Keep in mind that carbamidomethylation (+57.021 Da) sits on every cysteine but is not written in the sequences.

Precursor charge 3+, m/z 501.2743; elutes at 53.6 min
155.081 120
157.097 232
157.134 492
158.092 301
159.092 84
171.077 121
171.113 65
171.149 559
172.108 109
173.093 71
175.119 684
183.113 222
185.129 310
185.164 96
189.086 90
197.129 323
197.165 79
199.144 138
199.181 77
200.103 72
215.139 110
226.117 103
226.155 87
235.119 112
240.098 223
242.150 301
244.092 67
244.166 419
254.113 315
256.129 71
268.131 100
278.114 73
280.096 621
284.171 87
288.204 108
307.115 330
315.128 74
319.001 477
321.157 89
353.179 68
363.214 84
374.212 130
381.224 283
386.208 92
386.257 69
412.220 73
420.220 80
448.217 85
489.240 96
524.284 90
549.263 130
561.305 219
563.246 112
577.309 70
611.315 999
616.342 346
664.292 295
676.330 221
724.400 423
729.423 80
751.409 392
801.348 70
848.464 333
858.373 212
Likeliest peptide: [Formyl]-AAVVTSPPPTTAPHK
Confidence: less likely
Also possible: AAVVTS[Formyl]PPPTTAPHK [less likely]
Same sequence; the site is what is uncertain.
Annotation (first sequence): y2+ = 284.171 | y3+ = 381.224 | b2+ = 171.077 | b8+ = 751.409 | b9+ = 848.464 | y3-H2O+ = 363.214 | a3+ = 242.150

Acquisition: The origin of the sample is Mus musculus. The protein sample was treated with trypsin for digestion. The spectra come from Q Exactive, and fragmentation was by HCD.